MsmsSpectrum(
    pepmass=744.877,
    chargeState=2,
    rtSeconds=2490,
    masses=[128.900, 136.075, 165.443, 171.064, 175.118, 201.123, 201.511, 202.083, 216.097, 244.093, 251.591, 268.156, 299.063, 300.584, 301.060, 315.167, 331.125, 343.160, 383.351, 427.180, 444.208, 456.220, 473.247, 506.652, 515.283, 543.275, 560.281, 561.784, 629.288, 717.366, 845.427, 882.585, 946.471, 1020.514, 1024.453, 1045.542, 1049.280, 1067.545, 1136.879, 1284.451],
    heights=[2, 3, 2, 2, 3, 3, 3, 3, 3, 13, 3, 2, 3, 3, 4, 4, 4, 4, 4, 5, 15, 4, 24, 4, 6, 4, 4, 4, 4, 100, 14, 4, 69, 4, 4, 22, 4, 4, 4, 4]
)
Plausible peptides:
1. LSNEVTQPFPNSR	firm
Mods: none
Calculated mass: 1487.7369 Da
Bond coverage: 8 of 12
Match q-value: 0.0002
Protein match: Phosphomethylpyrimidine synthase (thiC, A0A2K8U7H0)
Protein positions: 15-27
Species: Candidatus Thiodictyon
Precursor neutral mass: 1487.739 Da
Order not fixed by the main ion series: L1-S2, P8-F9, P10-S12
What each peak is: y1 175.118, b2 201.123, int(SN) 202.083, int(NE-28) 216.097, int(NE) 244.093, b3 315.167, int(SNE) 331.125, int(NEV) 343.160, b4-17 427.180, b4 444.208, y4-17 456.220, y4 473.247, a5 515.283, b5 543.275, y6 717.366, y7 845.427, y8 946.471, y9 1045.542

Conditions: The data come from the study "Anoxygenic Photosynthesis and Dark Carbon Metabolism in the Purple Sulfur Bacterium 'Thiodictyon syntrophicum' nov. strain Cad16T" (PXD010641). Origin (species): Candidatus Thiodictyon syntrophicum str. Cad16. Sample conditions: strain: Cad16T; genome: GCA_002813775.1; material: cells from in situ dialysis bag culture; medium: autotrophic Pfennig's medium II; setting: Lake Cadagno chemocline, in situ. The digestion used trypsin. Peptides were fragmented with HCD and the spectra were recorded on Q Exactive.